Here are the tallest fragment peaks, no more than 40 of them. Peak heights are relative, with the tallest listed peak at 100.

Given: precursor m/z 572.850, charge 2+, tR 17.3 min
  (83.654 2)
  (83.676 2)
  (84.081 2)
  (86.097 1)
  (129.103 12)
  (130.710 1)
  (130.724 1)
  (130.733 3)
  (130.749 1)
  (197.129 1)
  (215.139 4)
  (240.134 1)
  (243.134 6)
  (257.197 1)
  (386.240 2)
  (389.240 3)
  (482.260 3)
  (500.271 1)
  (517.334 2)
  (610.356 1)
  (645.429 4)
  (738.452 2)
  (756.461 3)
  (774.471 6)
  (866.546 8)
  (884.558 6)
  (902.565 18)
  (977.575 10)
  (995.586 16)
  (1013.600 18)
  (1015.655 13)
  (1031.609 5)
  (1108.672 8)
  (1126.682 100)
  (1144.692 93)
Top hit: ELKEKKKEL
ID confidence: high
Calculated monoisotopic mass: 1143.6863 Da | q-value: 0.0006 | Measured neutral mass: 1143.685 Da
Fragment matches:
  (83.654 2) "n/a"
  (83.676 2) "n/a"
  (84.081 2) "imm K-NH3"
  (86.097 1) "imm L/I"
  (129.103 12) "n/a"
  (130.710 1) "n/a"
  (130.724 1) "n/a"
  (130.733 3) "n/a"
  (130.749 1) "n/a"
  (197.129 1) "n/a"
  (215.139 4) "a2"
  (240.134 1) "n/a"
  (243.134 6) "b2"
  (257.197 1) "n/a"
  (386.240 2) "internal KEK"
  (389.240 3) "y3"
  (482.260 3) "b4-H2O"
  (500.271 1) "b4"
  (517.334 2) "y4"
  (610.356 1) "b5-H2O"
  (645.429 4) "y5"
  (738.452 2) "b6-H2O"
  (756.461 3) "b6"
  (774.471 6) "y6"
  (866.546 8) "b7-H2O"
  (884.558 6) "b7"
  (902.565 18) "y7"
  (977.575 10) "n/a"
  (995.586 16) "b8-H2O"
  (1013.600 18) "b8"
  (1015.655 13) "y8"
  (1031.609 5) "n/a"
  (1108.672 8) "n/a"
  (1126.682 100) "n/a"
  (1144.692 93) "p"

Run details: Origin (species): Homo sapiens. Experimental condition: material: lung tumor tissue; clinical group: non-small cell lung carcinoma; extract: MHC class I immunoprecipitation (W6/32), eluted peptides. Digestion protocol: none (no protease). Instrument = orbitrap.